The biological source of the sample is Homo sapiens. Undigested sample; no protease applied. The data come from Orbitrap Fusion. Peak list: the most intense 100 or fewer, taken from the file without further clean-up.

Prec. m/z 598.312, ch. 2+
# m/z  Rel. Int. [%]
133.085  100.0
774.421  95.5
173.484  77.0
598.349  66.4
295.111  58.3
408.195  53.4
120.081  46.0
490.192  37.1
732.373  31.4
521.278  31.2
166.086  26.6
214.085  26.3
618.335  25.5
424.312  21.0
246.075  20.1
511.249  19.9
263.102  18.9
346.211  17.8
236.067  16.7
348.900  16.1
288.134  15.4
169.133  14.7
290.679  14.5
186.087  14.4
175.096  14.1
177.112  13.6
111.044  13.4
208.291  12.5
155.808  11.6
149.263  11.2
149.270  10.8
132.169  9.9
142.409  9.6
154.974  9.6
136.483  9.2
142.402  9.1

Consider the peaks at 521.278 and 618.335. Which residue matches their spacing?
The observed gap, 97.057, agrees with the residue mass of proline (P), 97.053.

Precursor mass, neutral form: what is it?
1194.609 Da. Working: subtract the proton mass 1.00728 from the m/z, then multiply by 2.

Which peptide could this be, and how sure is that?
FM(ox)ILPVGAANF (very high, 99%)

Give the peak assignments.
166.086 is y1; 295.111 is b2; 408.195 is b3; 521.278 is b4; 618.335 is b5; 774.421 is b7; 263.102 is y2-NH3; 120.081 is Imm-F

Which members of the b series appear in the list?
b2, b3, b4, b5 and b7.

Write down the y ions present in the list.
y1.

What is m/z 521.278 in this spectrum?
The peak at m/z 521.278 is the ion b4, which here means the first 4 residues (FMIL), charge 1+.